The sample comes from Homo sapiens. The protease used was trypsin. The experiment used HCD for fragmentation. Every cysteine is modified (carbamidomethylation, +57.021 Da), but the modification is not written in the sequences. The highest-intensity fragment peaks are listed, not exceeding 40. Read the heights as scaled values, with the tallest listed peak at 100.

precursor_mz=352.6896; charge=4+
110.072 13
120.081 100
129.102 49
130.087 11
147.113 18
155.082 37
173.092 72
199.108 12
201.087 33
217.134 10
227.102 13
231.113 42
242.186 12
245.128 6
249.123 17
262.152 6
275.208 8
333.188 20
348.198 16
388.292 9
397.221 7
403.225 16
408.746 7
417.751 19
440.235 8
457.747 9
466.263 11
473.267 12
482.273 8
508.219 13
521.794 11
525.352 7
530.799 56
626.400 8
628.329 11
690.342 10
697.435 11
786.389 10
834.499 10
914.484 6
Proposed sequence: AEFPEHATHLKK - 0.99
PTMs: none
Formula: C64H98N18O18
Monoisotopic mass: 1406.7306 Da
Bond coverage: 10 of 11
From protein: Serine/threonine-protein phosphatase 2A regulatory subunit B'' subunit alpha (PPP2R3A, Q06190)
Protein positions: 449-460
Species: Homo sapiens
Residues whose order the peaks leave open: A1-E2
Matched peaks:
m/z 110.072: imm. H
m/z 120.081: imm. F
m/z 129.102: y1-18
m/z 130.087: y1-17
m/z 147.113: y1
m/z 173.092: a2
m/z 199.108: int. PE-28
m/z 201.087: b2
m/z 217.134: int. FP-28
m/z 227.102: int. PE
m/z 242.186: int. LK
m/z 245.128: int. FP
m/z 275.208: y2
m/z 388.292: y3
m/z 403.225: y10^3
m/z 408.746: y7-18^2
m/z 417.751: y7^2
m/z 473.267: y8-18^2
m/z 482.273: y8^2
m/z 521.794: y9-18^2
m/z 525.352: y4
m/z 530.799: y9^2
m/z 626.400: y5
m/z 697.435: y6
m/z 834.499: y7